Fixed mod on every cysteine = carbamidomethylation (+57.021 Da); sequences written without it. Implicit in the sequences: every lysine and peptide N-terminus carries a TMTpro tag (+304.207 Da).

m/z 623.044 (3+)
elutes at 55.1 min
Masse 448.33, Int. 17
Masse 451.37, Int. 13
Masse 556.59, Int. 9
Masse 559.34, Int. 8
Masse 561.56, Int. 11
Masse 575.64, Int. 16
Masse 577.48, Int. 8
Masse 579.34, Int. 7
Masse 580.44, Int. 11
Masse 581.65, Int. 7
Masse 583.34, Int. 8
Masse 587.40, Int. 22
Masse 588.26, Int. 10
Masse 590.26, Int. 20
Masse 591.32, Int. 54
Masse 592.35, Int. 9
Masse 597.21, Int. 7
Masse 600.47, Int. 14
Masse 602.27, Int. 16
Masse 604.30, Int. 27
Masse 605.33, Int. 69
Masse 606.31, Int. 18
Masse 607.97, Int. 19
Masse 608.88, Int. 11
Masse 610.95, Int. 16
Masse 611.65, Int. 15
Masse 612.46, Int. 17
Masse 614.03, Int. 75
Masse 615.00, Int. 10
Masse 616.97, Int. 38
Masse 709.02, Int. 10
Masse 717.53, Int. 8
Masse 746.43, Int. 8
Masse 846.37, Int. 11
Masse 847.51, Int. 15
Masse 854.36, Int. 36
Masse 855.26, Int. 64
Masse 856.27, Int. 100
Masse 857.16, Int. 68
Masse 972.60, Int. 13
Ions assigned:
y1 +K: 451.37
y2 +E: 580.44
y3 +H: 717.53
y6 +PGT: 972.60
y8^2+ +SK: 746.43
b3^2+ +ASK: 448.33
b8^2+: 709.02
precursor-H2O^3+: 616.97
Putative peptide: ASKPGTHEK [0.98]
Modifications: only the fixed ones; Intensity explained: 13%; Bond coverage: 5 of 8; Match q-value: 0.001; Organism: Homo sapiens; Residues whose order the peaks leave open: S2-K3, P4-T6

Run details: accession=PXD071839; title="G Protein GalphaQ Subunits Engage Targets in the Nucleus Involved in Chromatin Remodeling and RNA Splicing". Source species: Homo sapiens. The sample: strain: HEK293A; material: cells; extract: streptavidin pulldown of biotinylated proteins; multiplexed conditions: Galphaq(Q209L)-TurboID, Galphaq(wild type)-TurboID, TurboID-CaaX control. Digestion enzyme: trypsin. Peptides were fragmented with CID and the spectra were recorded on Orbitrap Fusion. MS2 resolution: low (0.5 m/z tolerance).